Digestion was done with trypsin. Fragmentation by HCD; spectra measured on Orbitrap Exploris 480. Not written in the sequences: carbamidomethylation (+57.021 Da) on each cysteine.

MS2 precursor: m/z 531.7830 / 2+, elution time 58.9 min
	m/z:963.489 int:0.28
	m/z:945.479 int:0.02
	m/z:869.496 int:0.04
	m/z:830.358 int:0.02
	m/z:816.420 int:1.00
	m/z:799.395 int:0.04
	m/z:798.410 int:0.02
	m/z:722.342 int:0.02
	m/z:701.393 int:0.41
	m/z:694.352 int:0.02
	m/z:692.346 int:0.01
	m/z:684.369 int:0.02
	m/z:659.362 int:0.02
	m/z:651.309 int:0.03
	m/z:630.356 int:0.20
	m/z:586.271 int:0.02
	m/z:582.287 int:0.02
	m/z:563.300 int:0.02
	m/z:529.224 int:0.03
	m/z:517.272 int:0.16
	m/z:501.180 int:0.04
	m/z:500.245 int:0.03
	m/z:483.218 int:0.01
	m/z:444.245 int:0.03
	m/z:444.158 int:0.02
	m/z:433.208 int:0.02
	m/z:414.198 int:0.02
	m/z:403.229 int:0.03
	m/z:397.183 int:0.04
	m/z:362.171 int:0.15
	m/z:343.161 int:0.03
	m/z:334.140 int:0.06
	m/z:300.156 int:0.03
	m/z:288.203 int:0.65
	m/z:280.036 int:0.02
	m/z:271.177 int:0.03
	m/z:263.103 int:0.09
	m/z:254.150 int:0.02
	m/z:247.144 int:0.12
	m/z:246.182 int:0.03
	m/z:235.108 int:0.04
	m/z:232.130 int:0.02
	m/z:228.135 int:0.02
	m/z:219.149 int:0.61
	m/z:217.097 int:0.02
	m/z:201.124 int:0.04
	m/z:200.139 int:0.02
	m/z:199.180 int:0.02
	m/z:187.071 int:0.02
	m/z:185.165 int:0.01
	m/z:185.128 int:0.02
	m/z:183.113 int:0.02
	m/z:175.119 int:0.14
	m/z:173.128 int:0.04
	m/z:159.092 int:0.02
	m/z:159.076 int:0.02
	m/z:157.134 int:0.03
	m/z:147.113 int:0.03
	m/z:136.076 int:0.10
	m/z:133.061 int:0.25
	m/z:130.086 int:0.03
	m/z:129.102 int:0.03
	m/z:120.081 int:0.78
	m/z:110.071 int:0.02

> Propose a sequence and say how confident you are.
VFDALNDIR (confidence 0.99)

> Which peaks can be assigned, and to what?
imm. F at 120.081, int. AL-CO at 157.134, int. DA-CO at 159.076, y1 at 175.119, int. AL at 185.128, int. DA at 187.071, int. LN-CO at 200.139, a2 at 219.149, int. LN at 228.135, int. FD-CO at 235.108, b2 at 247.144, int. FD at 263.103, y2-NH3 at 271.177, y2 at 288.203, int. DAL at 300.156, int. FDA at 334.140, int. LND at 343.161, b3 at 362.171, y3 at 403.229, int. DALN at 414.198, b4 at 433.208, y4-NH3 at 500.245, y4 at 517.272, y5 at 630.356, y6-NH3 at 684.369, y6 at 701.393, y7-H2O at 798.410, y7-NH3 at 799.395, y7 at 816.420, y8-H2O at 945.479, y8 at 963.489

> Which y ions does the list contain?
y1, y2, y3, y4, y5, y6, y7 and y8.